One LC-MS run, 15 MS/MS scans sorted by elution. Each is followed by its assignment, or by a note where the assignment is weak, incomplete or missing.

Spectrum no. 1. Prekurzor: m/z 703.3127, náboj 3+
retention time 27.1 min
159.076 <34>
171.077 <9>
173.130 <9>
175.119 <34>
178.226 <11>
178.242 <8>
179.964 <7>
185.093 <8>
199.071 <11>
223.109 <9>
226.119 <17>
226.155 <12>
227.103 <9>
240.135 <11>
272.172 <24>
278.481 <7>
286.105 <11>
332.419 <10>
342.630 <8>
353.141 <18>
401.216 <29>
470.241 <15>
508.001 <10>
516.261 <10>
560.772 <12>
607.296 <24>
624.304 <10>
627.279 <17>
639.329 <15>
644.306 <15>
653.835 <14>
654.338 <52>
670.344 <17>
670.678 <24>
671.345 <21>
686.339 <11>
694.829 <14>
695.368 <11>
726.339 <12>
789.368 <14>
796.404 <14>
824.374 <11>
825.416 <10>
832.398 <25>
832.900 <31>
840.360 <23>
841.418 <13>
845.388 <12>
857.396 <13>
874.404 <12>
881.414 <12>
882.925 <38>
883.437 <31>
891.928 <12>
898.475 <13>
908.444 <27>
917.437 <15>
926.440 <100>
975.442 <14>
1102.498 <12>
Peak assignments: 159.076 is b(2) | 175.119 is y(1) | 353.141 is y(5)^2+ | 401.216 is y(3) | 470.241 is y(4)-98 | 560.772 is y(10)-98^2+ | 607.296 is y(5)-98 | 695.368 is y(12)-98^2+ | 824.374 is y(13)^2+ | 832.398 is y(14)-98^2+ | 832.900 is y(14)-98^2+ isotope | 882.925 is y(15)-98^2+ | 926.440 is y(16)-98^2+ | 975.442 is y(16)^2+ | 1102.498 is b(10)
Likeliest peptide: SASTNC(+57.02)LRPDTSLHS(+79.97)PER
Conf.: near certain
Explained intensity: 39% | Residues whose order the peaks leave open: S1-A2, S3-N5, C6-D10, T11-L13, H14-S15, P16-E17

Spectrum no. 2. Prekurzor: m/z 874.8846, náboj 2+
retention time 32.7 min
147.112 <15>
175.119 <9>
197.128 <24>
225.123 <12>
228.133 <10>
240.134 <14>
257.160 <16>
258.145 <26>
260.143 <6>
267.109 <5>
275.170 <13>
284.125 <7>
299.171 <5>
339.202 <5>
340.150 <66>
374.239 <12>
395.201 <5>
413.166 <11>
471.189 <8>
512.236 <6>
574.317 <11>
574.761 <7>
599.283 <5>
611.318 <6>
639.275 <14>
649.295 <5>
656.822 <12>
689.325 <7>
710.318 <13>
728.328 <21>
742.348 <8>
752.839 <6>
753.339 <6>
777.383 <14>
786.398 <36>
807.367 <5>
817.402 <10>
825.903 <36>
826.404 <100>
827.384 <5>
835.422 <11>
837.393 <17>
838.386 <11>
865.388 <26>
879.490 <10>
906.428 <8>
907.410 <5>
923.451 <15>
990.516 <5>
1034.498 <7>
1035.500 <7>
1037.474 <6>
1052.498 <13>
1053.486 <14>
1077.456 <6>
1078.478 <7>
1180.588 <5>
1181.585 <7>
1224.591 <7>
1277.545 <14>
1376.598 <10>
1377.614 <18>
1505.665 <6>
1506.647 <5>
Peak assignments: 147.112 is y(1) | 225.123 is b(2)-98 | 228.133 is internal VQ | 257.160 is y(2)-18 | 258.145 is y(2)-17 | 260.143 is internal MK | 267.109 is internal EH | 275.170 is y(2) | 284.125 is internal PDA | 340.150 is b(3)-98 | 374.239 is y(3) | 395.201 is internal KEH | 413.166 is internal PDAE | 471.189 is b(4)-98 | 512.236 is internal PDAEV | 574.317 is y(5) | 599.283 is b(5)-98 | 639.275 is b(11)-98^2+ | 728.328 is b(6)-98 | 752.839 is b(13)-98^2+ | 753.339 is b(13)-98^2+ isotope | 786.398 is y(7) | 865.388 is b(7)-98 | 906.428 is y(8)-17 | 923.451 is y(8) | 1052.498 is y(9) | 1077.456 is b(9)-98 | 1180.588 is y(10) | 1181.585 is y(10) isotope | 1277.545 is b(11)-98
Likeliest peptide: (+42.01)-S(+79.97)LDMKEHPDAEVQK
Conf.: near certain
Explained intensity: 49% | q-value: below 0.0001 | Residues whose order the peaks leave open: S1-M4, P8-D9, A10-E11

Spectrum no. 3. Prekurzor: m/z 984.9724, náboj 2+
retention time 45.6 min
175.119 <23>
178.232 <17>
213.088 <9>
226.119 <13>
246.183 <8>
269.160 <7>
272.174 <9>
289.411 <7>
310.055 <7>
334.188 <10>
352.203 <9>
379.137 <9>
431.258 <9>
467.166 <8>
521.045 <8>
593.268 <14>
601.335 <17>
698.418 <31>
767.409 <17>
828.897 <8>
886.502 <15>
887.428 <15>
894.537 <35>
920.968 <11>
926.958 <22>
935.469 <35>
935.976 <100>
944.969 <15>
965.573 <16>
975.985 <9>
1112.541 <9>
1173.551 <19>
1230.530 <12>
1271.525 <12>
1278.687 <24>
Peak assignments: 246.183 is y(2) | 334.188 is b(3)-18 | 352.203 is b(3) | 431.258 is y(4) | 593.268 is b(6)-98 | 698.418 is y(7) | 894.537 is y(9) | 935.976 is parent-98^2+ | 965.573 is y(10) | 1173.551 is b(12)-98 | 1271.525 is b(12) | 1278.687 is y(13)
Likeliest peptide: LTHGDS(+79.97)PSEAPVGPLGQVK
Conf.: very likely
Explained intensity: 49% | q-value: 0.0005 | Residues whose order the peaks leave open: L1-H3, G4-S6, P7-E9, P11-V12, G13-L15, G16-Q17, V18-K19

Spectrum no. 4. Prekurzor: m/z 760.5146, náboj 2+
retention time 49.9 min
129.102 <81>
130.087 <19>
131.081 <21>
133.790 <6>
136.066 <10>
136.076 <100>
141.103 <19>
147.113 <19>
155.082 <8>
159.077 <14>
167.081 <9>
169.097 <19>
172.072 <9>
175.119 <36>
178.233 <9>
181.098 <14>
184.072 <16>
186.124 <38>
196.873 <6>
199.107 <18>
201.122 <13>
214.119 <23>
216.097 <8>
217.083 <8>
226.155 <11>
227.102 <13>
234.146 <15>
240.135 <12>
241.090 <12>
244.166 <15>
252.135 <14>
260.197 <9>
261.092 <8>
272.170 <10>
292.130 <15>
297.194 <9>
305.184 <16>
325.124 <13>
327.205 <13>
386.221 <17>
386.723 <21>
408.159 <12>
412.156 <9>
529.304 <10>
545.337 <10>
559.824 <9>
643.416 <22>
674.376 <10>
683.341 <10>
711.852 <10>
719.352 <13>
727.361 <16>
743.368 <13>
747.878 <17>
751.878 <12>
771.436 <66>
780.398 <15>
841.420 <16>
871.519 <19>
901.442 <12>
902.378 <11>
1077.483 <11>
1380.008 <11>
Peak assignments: 175.119 is y(1) | 226.155 is b(2) | 297.194 is b(3)
Likeliest peptide: KPAKPLLSKIRLR
Conf.: very likely
Explained intensity: 5% | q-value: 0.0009 | Residues whose order the peaks leave open: K1-P2, K4-L12

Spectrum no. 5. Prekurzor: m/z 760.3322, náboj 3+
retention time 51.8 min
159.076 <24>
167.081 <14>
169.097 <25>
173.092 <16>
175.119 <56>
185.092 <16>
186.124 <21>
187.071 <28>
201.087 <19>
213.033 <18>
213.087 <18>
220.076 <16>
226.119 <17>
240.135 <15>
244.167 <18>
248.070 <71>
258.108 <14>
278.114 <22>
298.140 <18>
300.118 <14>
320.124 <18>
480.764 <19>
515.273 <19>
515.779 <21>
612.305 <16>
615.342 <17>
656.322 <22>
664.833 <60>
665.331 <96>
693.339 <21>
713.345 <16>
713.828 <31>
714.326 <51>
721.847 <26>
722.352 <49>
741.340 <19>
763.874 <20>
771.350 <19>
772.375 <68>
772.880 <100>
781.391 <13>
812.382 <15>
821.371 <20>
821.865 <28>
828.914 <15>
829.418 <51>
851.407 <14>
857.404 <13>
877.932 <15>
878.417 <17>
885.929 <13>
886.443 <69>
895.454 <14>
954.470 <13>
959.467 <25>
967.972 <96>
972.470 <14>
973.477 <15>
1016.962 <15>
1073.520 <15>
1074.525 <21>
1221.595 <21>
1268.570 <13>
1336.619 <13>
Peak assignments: 175.119 is y(1) | 220.076 is a(2) | 248.070 is b(2) | 300.118 is internal PSD | 480.764 is y(9)^2+ | 515.273 is y(10)-98^2+ | 664.833 is y(13)-98^2+ | 665.331 is y(13)-98^2+ isotope | 721.847 is y(14)-98^2+ | 772.375 is y(15)-98^2+ | 772.880 is y(15)-98^2+ isotope | 821.371 is y(15)^2+ | 821.865 is y(15)^2+ isotope | 828.914 is y(16)-98^2+
Likeliest peptide: SC(+57.02)YNLTNPSDS(+79.97)GRGSSLLDR
Conf.: toss-up
Other contenders: SC(+57.02)YNLTNPSDSGRGSS(+79.97)LLDR - long shot; SC(+57.02)YNLTNPSDSGRGS(+79.97)SLLDR - long shot; SC(+57.02)YNLTNPS(+79.97)DSGRGSSLLDR - long shot

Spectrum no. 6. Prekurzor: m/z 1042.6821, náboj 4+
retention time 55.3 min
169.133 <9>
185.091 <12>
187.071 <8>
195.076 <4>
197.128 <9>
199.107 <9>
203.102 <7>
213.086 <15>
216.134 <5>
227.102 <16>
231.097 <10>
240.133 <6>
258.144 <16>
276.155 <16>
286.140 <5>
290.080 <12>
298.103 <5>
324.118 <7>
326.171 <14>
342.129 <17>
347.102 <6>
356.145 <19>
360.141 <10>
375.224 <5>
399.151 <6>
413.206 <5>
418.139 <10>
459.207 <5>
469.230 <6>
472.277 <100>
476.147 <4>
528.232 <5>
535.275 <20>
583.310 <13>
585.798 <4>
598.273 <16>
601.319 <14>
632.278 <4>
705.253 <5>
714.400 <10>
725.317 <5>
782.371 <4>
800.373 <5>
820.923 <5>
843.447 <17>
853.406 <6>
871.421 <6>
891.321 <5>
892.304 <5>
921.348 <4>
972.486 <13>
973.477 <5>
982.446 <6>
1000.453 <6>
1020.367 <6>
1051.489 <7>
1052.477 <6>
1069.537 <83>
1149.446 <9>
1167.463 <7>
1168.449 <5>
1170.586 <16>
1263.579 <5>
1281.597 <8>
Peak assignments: 169.133 is internal PV-28 | 187.071 is internal EG | 197.128 is internal PV | 199.107 is internal TP | 203.102 is a(2) | 213.086 is b(2)-18 | 216.134 is internal SK | 227.102 is internal PE | 231.097 is b(2) | 258.144 is y(2)-18 | 276.155 is y(2) | 290.080 is internal EC(+57.02) | 326.171 is internal EPV | 342.129 is b(3)-18 | 347.102 is internal GEC(+57.02) | 356.145 is internal PEE | 360.141 is b(3) | 375.224 is y(3) | 399.151 is internal PDEG | 418.139 is internal C(+57.02)EQ | 459.207 is b(4) | 469.230 is internal PEEL | 472.277 is y(4) | 476.147 is internal EGEC(+57.02) | 528.232 is b(5)-18 | 535.275 is y(9)^2+ | 583.310 is y(5)-18 | 585.798 is y(10)^2+ | 598.273 is internal PEELE | 601.319 is y(5) | 714.400 is y(6) | 800.373 is b(8)-98 | 843.447 is y(7) | 871.421 is b(9)-98 | 972.486 is y(8) | 1000.453 is b(10)-98 | 1069.537 is y(9) | 1167.463 is b(11)-98 | 1170.586 is y(10)
Likeliest peptide: ETEVSKGS(+79.97)AES(+79.97)PDEGITTTEGEGEC(+57.02)EQTPEELEPVEK
Conf.: toss-up
Other contenders: ETEVS(+79.97)KGSAES(+79.97)PDEGITTTEGEGEC(+57.02)EQTPEELEPVEK - long shot

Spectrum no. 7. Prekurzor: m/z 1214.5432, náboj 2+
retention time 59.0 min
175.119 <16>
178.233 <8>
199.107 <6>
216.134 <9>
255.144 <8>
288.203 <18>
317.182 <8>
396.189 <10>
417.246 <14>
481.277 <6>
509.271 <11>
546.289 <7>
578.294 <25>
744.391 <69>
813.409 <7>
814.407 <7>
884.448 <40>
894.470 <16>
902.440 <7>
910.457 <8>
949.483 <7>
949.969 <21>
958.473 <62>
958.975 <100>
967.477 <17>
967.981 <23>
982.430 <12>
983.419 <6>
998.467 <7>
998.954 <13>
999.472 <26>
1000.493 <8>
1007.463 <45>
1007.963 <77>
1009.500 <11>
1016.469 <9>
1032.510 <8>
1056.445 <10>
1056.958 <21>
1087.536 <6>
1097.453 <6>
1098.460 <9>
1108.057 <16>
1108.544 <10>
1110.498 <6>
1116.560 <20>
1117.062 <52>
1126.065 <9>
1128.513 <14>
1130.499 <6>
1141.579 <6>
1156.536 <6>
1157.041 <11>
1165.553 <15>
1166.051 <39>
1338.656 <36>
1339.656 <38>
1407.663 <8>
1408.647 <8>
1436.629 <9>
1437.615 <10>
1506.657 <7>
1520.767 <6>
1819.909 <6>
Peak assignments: 175.119 is y(1) | 199.107 is b(2)-17 | 216.134 is b(2) | 288.203 is y(2) | 317.182 is b(3) | 396.189 is internal PPSN | 417.246 is y(3) | 509.271 is internal PPSNL | 546.289 is y(4) | 744.391 is y(6) | 813.409 is y(7)-98 | 814.407 is y(7)-98 isotope | 884.448 is y(8)-98 | 894.470 is b(9)-98 | 982.430 is y(8) | 999.472 is y(9)-98 | 1007.463 is y(18)-98^2+ | 1007.963 is y(18)-98^2+ isotope | 1056.445 is y(18)^2+ | 1097.453 is y(9) | 1098.460 is y(19)-17^2+ | 1128.513 is y(10)-98 | 1165.553 is parent-98^2+ | 1166.051 is parent-98^2+ isotope | 1338.656 is y(12)-98 | 1339.656 is y(12)-98 isotope | 1436.629 is y(12)
Likeliest peptide: SKTPPSNLS(+79.97)PIEDAS(+79.97)PTEELR
Conf.: likely
Other contenders: SKTPPS(+79.97)NLSPIEDAS(+79.97)PTEELR - long shot

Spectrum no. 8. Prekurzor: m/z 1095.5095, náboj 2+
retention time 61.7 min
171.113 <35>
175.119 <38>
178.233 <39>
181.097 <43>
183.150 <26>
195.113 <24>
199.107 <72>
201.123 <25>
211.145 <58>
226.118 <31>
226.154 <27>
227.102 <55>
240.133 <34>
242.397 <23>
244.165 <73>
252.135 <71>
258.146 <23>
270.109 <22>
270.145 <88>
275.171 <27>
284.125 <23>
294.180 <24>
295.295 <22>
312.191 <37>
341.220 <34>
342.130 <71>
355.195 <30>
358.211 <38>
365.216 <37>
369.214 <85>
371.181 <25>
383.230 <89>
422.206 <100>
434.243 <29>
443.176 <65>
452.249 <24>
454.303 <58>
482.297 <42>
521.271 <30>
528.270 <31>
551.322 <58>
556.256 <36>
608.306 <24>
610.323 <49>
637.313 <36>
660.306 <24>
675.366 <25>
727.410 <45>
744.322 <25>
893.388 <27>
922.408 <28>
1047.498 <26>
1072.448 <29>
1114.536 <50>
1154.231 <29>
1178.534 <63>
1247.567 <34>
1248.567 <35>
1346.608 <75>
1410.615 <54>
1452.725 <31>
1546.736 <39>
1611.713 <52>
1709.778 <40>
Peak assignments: 183.150 is a(2) | 211.145 is b(2) | 252.135 is internal PTA-18 | 258.146 is y(2)-17 | 270.145 is internal PTA | 275.171 is y(2) | 294.180 is b(3)-18 | 312.191 is b(3) | 358.211 is y(3)-64 | 365.216 is b(4)-18 | 369.214 is internal PTAV | 383.230 is b(4) | 422.206 is y(3) | 443.176 is internal PTDE | 454.303 is a(5) | 482.297 is b(5) | 521.271 is y(4) | 551.322 is b(6)-18 | 608.306 is y(5) | 1114.536 is y(10)-64 | 1178.534 is y(10) | 1410.615 is y(12)-98
Likeliest peptide: LPTAVSLYS(+79.97)PTDEQSVM(+15.99)QK
Conf.: near certain
Explained intensity: 43% | Residues whose order the peaks leave open: L1-P2, S6-S9, P10-Q14, Q18-K19

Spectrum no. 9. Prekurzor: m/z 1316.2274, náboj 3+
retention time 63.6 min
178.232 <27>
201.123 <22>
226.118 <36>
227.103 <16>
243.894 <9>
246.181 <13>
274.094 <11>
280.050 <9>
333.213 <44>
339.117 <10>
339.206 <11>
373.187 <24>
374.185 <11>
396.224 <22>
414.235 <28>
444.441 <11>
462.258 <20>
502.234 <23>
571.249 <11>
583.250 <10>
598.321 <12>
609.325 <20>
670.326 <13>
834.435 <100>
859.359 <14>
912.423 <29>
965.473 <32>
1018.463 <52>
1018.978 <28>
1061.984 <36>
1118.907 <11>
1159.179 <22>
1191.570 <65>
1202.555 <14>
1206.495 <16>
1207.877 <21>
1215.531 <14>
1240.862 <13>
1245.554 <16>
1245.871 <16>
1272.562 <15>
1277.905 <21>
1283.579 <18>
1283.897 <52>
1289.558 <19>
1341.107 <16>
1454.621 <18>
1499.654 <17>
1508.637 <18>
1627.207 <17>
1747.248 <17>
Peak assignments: 201.123 is a(2) | 226.118 is internal PQ | 227.103 is internal PE | 246.181 is y(2) | 333.213 is y(3) | 339.206 is b(3)-18 | 373.187 is internal PQF | 396.224 is b(4)-18 | 414.235 is b(4) | 462.258 is y(4) | 598.321 is b(6) | 609.325 is y(5) | 834.435 is y(7) | 912.423 is y(16)^2+ | 965.473 is y(8) | 1018.463 is y(18)^2+ | 1061.984 is y(19)^2+ | 1191.570 is y(10) | 1283.579 is parent-98^3+ | 1341.107 is y(25)^2+ | 1454.621 is y(27)-17^2+
Likeliest peptide: DLKGPSS(+79.97)QEDESGGLEDSPDRGAC(+57.02)STPEMPQFESVK
Conf.: likely
Other contenders: DLKGPSSQEDES(+79.97)GGLEDSPDRGAC(+57.02)STPEMPQFESVK - long shot

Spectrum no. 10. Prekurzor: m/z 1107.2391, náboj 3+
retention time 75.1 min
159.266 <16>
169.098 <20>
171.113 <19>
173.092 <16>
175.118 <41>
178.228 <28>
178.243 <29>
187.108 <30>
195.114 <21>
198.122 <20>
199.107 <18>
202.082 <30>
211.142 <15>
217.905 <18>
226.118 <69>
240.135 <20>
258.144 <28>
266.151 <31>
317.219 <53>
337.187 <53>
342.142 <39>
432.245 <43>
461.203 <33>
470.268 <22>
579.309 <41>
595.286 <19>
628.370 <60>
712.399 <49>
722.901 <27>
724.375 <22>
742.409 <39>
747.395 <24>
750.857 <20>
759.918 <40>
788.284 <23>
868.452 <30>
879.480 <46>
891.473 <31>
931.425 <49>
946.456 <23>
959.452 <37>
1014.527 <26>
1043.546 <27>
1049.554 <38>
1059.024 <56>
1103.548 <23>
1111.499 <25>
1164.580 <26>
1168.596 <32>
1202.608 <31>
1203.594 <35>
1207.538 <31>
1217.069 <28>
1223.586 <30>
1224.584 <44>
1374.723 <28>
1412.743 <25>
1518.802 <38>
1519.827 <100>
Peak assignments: 202.082 is b(2) | 240.135 is internal PAA | 258.144 is internal GSL | 266.151 is internal PPA | 317.219 is y(3) | 337.187 is internal PPAA | 342.142 is b(4)-98 | 432.245 is y(4) | 628.370 is y(6) | 742.409 is y(7) | 759.918 is y(14)^2+ | 868.452 is b(9)-98 | 879.480 is y(8) | 1164.580 is b(23)^2+ | 1223.586 is b(12) | 1224.584 is b(12) isotope
Likeliest peptide: NSS(+79.97)AITSPKGSLPPAALEPQTTVIHNPVDGIK
Conf.: toss-up
Other contenders: NSSAITS(+79.97)PKGSLPPAALEPQTTVIHNPVDGIK - long shot; NSSAIT(+79.97)SPKGSLPPAALEPQTTVIHNPVDGIK - long shot

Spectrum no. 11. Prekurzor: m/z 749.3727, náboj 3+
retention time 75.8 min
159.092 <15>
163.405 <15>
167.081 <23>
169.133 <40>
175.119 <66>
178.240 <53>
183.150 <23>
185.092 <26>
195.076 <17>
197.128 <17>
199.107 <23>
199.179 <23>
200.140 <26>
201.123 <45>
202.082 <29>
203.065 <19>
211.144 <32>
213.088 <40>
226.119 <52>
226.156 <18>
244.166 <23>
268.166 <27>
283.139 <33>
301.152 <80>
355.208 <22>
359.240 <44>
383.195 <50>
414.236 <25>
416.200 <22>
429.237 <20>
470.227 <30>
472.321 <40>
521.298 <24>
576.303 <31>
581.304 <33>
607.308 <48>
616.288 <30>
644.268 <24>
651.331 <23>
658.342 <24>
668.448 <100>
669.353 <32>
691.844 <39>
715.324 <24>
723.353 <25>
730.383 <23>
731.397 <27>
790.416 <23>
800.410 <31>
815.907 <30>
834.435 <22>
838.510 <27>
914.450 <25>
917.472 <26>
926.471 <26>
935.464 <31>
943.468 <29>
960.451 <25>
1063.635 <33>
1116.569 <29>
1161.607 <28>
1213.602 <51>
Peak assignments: 175.119 is y(1) | 202.082 is b(2) | 268.166 is internal PGL | 283.139 is b(3)-18 | 301.152 is b(3) | 359.240 is y(3) | 383.195 is internal DPGL | 414.236 is b(4) | 470.227 is internal PGLDS | 472.321 is y(4) | 581.304 is y(10)^2+ | 616.288 is b(6) | 668.448 is y(6) | 815.907 is y(15)^2+ | 838.510 is y(8)-98 | 1063.635 is y(10)-98 | 1161.607 is y(10)
Likeliest peptide: NSVLSDPGLDSPQTS(+79.97)PVILAR
Conf.: very likely
Other contenders: NSVLSDPGLDSPQT(+79.97)SPVILAR - long shot
Explained intensity: 36% | Residues whose order the peaks leave open: N1-S2, S5-D6, P7-S11, P12-S15, P16-V17, L19-A20

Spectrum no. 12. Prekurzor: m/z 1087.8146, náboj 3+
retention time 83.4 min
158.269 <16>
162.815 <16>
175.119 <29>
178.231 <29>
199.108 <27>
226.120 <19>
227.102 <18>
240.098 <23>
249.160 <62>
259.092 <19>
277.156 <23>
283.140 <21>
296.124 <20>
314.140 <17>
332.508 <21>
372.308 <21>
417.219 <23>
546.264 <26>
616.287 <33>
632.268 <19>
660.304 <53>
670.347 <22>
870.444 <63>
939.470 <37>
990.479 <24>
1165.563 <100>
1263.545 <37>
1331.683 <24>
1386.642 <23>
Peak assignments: 175.119 is y(1) | 199.108 is internal PE-28 | 226.120 is internal QP | 227.102 is internal PE | 249.160 is a(2) | 277.156 is b(2) | 283.140 is internal PGQ | 417.219 is y(3) | 546.264 is y(4) | 632.268 is y(10)^2+ | 660.304 is y(5) | 870.444 is y(7) | 939.470 is y(8)-98 | 1165.563 is y(10)-98 | 1263.545 is y(10)
Likeliest peptide: YIFS(+79.97)PGGLSESPGQLEQQPES(+79.97)PLNENQR
Conf.: toss-up
Other contenders: YIFSPGGLSES(+79.97)PGQLEQQPES(+79.97)PLNENQR - long shot; YIFSPGGLS(+79.97)ESPGQLEQQPES(+79.97)PLNENQR - long shot

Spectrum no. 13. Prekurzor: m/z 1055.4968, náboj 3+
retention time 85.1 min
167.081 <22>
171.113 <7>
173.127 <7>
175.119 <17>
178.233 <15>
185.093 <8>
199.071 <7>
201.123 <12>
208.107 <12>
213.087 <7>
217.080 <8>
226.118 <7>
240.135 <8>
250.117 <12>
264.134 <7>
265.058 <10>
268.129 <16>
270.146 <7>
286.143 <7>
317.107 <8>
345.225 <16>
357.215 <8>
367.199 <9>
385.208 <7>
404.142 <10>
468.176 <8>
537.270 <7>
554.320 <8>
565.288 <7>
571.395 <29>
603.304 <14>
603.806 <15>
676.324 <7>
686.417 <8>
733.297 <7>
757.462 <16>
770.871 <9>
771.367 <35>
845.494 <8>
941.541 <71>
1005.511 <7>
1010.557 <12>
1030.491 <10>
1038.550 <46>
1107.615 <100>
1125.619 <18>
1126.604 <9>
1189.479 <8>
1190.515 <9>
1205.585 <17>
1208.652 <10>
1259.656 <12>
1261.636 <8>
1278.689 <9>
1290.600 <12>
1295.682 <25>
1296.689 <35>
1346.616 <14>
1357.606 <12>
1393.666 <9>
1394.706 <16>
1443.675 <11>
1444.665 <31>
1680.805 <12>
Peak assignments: 167.081 is internal PS-18 | 171.113 is internal LG | 173.127 is internal TV-28 | 175.119 is y(1) | 185.093 is internal PS | 199.071 is b(2)-18 | 201.123 is internal TV | 217.080 is b(2) | 265.058 is internal PS(+79.97) | 317.107 is internal SND | 345.225 is y(3) | 385.208 is internal PSTV | 404.142 is internal SSND | 554.320 is y(11)-98^2+ | 571.395 is y(5) | 603.304 is y(11)^2+ | 603.806 is y(11)^2+ isotope | 686.417 is y(6) | 733.297 is b(7) | 757.462 is y(7) | 941.541 is y(9) | 1010.557 is y(10)-98 | 1107.615 is y(11)-98 | 1189.479 is b(12) | 1205.585 is y(11) | 1208.652 is y(12)-98 | 1295.682 is y(13)-98 | 1296.689 is y(13)-98 isotope | 1393.666 is y(13) | 1680.805 is y(16)
Likeliest peptide: DTSSNDINGGVEPTPSTVSTPS(+79.97)PSADLLGLR
Conf.: very likely
Explained intensity: 56% | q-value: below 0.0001 | Residues whose order the peaks leave open: D1-T2, S3-I7, N8-E12, P13-P15, S16-V18, S19-T20, P21-S22, P23-S24, G29-L30

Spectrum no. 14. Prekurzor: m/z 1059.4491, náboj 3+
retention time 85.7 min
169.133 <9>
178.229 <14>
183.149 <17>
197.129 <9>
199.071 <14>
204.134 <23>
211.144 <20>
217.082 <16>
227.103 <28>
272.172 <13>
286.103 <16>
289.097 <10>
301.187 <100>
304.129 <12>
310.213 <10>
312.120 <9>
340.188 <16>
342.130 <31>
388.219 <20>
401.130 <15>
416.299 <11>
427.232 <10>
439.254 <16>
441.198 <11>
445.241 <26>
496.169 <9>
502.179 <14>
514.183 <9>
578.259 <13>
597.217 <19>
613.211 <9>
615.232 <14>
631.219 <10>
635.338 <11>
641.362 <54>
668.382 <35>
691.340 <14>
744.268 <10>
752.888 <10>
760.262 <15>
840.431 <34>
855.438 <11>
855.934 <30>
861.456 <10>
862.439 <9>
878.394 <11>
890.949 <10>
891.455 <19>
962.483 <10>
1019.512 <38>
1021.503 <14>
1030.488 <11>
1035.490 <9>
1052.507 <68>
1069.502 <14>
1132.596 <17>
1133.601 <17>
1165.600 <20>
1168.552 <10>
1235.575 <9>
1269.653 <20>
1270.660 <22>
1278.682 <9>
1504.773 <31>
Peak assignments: 204.134 is y(2) | 301.187 is y(3) | 312.120 is b(3)-18 | 342.130 is internal PED | 388.219 is y(4) | 427.232 is y(5)-18 | 441.198 is internal PEDV | 445.241 is y(5) | 514.183 is b(5)-98 | 578.259 is internal PEDVH | 615.232 is b(6)-98 | 635.338 is y(13)^2+ | 641.362 is y(7) | 691.340 is internal PEDVHL | 744.268 is b(7)-98 | 855.438 is y(17)^2+ | 861.456 is y(9) | 890.949 is y(18)^2+ | 891.455 is y(18)^2+ isotope | 962.483 is y(10) | 1019.512 is y(11) | 1132.596 is y(12) | 1133.601 is y(12) isotope | 1269.653 is y(13) | 1270.660 is y(13) isotope
Likeliest peptide: (+42.01)-ASES(+79.97)DTEEFYDAPEDVHLGTGYPVGSPGK
Conf.: toss-up
Other contenders: (+42.01)-AS(+79.97)ESDTEEFYDAPEDVHLGTGYPVGSPGK - long shot; (+42.01)-ASESDT(+79.97)EEFYDAPEDVHLGTGYPVGSPGK - long shot; (+42.01)-ASESDTEEFY(+79.97)DAPEDVHLGTGYPVGSPGK - long shot

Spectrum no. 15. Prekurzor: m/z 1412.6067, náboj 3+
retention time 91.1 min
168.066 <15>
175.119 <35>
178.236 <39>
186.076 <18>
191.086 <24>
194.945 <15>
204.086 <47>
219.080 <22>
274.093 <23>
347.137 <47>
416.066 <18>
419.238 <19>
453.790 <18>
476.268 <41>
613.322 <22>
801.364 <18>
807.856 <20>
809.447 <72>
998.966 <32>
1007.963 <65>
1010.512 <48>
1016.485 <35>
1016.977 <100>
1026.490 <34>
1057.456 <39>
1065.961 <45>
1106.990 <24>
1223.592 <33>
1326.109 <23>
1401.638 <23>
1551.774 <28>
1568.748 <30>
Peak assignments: 175.119 is y(1) | 191.086 is a(2) | 219.080 is b(2) | 347.137 is b(3) | 419.238 is y(3) | 476.268 is y(4) | 613.322 is y(5) | 807.856 is y(14)-18^2+ | 809.447 is y(7) | 1010.512 is y(9) | 1016.485 is y(19)-98^2+ | 1106.990 is y(20)-98^2+
Likeliest peptide: SMQFDDSIGVLQANSQGFT(+79.97)PPGMDRSS(+79.97)PDNSPVHGMLR
Conf.: toss-up
Other contenders: SMQFDDSIGVLQANSQGFT(+79.97)PPGMDRS(+79.97)SPDNSPVHGMLR - long shot; SMQFDDSIGVLQANSQGFTPPGMDRS(+79.97)S(+79.97)PDNSPVHGMLR - long shot; SMQFDDS(+79.97)IGVLQANSQGFTPPGMDRSS(+79.97)PDNSPVHGMLR - long shot

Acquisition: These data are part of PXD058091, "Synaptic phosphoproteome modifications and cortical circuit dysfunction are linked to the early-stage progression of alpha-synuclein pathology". In terms of species, the sample is from Mus musculus. Digestion enzyme: trypsin. Acquisition details: instrument Orbitrap Fusion Lumos, fragmentation HCD.